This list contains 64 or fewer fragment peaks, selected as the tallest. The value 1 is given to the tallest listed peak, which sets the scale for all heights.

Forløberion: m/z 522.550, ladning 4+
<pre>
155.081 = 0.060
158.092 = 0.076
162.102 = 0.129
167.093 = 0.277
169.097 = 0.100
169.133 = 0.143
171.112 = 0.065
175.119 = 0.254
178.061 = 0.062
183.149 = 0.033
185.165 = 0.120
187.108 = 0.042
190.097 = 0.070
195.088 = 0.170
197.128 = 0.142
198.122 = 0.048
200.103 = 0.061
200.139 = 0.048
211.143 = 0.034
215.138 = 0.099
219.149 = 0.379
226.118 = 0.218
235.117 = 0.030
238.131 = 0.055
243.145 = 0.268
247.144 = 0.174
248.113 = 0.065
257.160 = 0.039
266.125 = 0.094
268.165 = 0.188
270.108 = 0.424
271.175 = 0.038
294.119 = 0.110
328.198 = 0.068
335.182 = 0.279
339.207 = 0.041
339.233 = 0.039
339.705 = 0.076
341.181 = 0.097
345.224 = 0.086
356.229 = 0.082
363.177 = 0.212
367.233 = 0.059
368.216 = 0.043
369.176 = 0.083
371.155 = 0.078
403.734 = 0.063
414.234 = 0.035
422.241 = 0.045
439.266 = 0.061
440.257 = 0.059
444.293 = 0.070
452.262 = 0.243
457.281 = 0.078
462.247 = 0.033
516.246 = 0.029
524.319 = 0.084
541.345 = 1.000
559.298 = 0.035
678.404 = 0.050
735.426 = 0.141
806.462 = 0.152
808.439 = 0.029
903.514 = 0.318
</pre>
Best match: AK(carb)LTPGDVFVIPAGHPVAVR (55%); else (carb)-AKLTPGDVFVIPAGHPVAVR (35%)
These differ only in where the modification sits.
Assignments under the best match:
internal PG 155.081
y1-NH3 158.092
internal GH-CO 167.093
internal PA 169.097
internal PV-CO 169.133
internal VA 171.112
y1 175.119
internal IP-CO 183.149
internal GH 195.088
internal PV 197.128
internal IP 211.143
internal LT 215.138
internal VF-CO 219.149
b2-NH3 226.118
internal HP 235.117
b2 243.145
internal VF 247.144
y2-NH3 257.160
internal AGH 266.125
internal PVA 268.165
internal PGD 270.108
y5^2+ 271.175
y3-NH3 328.198
y6^2+ 339.705
y3 345.224
b3 356.229
internal PAGH 363.177
internal PVAV 367.233
y7^2+ 368.216
internal PGDV 369.176
internal TPGD 371.155
y8^2+ 403.734
b4-H2O 439.266
y4 444.293
y9^2+ 452.262
b4 457.281
internal PGDVF 516.246
y5-NH3 524.319
y5 541.345
internal PAGHPV 559.298
y6 678.404
y7 735.426
y8 806.462
y9 903.514

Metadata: Digestion: trypsin. Peptides were fragmented with HCD.